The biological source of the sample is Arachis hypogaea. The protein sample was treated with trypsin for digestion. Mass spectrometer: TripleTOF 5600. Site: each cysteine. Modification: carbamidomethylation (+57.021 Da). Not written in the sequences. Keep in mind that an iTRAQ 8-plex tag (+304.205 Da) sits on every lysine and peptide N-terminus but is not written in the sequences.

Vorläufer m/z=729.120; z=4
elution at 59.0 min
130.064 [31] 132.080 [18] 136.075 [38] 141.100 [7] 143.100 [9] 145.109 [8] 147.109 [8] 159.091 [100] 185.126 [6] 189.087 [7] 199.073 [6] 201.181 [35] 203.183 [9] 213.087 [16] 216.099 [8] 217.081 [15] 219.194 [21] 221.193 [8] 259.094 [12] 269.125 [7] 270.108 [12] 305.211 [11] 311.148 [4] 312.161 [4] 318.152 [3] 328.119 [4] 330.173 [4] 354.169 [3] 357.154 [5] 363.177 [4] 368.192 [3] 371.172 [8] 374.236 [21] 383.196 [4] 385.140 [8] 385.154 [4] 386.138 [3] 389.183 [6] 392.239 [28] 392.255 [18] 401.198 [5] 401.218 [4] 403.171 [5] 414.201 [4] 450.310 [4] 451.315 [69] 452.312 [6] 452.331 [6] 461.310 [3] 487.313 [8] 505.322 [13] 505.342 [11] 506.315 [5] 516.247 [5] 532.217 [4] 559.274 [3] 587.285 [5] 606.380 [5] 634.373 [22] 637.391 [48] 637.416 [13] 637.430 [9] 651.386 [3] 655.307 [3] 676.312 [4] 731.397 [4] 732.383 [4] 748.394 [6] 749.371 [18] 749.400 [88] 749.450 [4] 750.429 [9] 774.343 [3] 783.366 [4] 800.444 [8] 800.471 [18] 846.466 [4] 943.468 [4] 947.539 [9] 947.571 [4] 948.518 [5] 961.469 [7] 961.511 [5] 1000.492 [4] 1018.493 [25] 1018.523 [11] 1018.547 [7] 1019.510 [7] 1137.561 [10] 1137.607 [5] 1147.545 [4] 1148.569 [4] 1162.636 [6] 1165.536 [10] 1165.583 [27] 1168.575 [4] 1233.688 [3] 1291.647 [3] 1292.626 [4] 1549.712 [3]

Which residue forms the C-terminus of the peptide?
Lysine [K].

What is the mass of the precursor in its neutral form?
Multiplying (m/z − 1.00728) by 4 gives a neutral mass of 2912.451 Da.

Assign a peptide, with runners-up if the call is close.
SIEDPDGFWSEIASQFYWK [secure]

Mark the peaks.
- 159.091: immonium W
- 749.400: b4
- 451.315: y1
- 637.391: y2
- 136.075: immonium Y
- 392.239: b1
- 1165.583: b8
- 1018.493: b7
- 634.373: b3
- 800.471: y3
- 213.087: internal-DP
- 217.081: internal-SE
- 505.322: b2
- 270.108: internal-PDG
- 305.211: tag ion
- 947.539: y4
- 487.313: b2-H2O
- 216.099: internal-SQ
- 961.469: b6
- 189.087: internal-SE-CO
- 199.073: internal-SE-H2O
- 1162.636: y6
- 516.247: internal-WSEI
- 606.380: a3
- 846.466: b5
- 731.397: b4-H2O
- 1000.492: b7-H2O
- 943.468: b6-H2O
- 1147.545: b8-H2O
- 1549.712: b11-H2O